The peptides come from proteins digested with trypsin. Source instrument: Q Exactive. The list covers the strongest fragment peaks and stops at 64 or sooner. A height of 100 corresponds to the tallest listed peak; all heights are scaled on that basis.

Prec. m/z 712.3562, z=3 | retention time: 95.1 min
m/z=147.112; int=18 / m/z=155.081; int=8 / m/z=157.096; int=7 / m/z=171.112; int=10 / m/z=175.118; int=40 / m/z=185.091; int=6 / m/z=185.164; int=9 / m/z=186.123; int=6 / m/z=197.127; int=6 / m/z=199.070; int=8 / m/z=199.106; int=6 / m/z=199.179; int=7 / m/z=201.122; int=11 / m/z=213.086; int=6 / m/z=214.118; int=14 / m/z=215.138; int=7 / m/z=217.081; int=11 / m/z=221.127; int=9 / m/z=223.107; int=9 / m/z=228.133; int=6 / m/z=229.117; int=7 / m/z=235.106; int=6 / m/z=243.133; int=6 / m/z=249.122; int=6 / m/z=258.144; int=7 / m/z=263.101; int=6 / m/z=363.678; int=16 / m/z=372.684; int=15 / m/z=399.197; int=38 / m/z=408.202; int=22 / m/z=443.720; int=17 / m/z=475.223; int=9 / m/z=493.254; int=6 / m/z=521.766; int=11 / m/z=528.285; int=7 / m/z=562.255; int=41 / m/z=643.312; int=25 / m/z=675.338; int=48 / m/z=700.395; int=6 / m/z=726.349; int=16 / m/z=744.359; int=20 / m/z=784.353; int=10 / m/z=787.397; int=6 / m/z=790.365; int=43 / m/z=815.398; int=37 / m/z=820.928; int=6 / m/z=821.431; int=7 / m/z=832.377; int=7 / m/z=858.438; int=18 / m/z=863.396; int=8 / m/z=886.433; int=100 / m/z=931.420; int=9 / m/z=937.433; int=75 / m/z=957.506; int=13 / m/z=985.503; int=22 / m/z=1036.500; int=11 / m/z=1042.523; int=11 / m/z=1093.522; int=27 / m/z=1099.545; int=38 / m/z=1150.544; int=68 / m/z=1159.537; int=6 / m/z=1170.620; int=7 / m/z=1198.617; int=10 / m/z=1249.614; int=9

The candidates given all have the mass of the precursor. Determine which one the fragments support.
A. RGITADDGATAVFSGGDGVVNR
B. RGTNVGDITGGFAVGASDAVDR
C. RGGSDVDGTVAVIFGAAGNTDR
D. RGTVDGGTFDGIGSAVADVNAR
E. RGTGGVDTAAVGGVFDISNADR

The answer is E, RGTGGVDTAAVGGVFDISNADR. b and y ions matched: 2 for A, 3 for B, 3 for C, 4 for D and 25 for E.

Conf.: 99%
Annotation: 175.118: y1, 475.223: y4, 562.255: y5, 675.338: y6, 790.365: y7, 937.433: y8, 1036.500: y9, 1093.522: y10, 1150.544: y11, 1249.614: y12, 528.285: b6, 643.312: b7, 744.359: b8, 372.684: b8^2, 815.398: b9, 408.202: b9^2, 886.433: b10, 443.720: b10^2, 985.503: b11, 493.254: b11^2, 1042.523: b12, 521.766: b12^2, 1099.545: b13, 1198.617: b14, 787.397: b17^2, 726.349: b8-H2O, 363.678: b8-H2O^2, 399.197: b9-H2O^2, 858.438: a10, 957.506: a11, 1170.620: a14, 157.096: internal GV, 171.112: internal AV, 199.070: internal DT-H2O, 201.122: internal IS, 214.118: internal GGV, 217.081: internal DT, 228.133: internal AVG, 229.117: internal DI, 235.106: internal FD-CO, 263.101: internal FD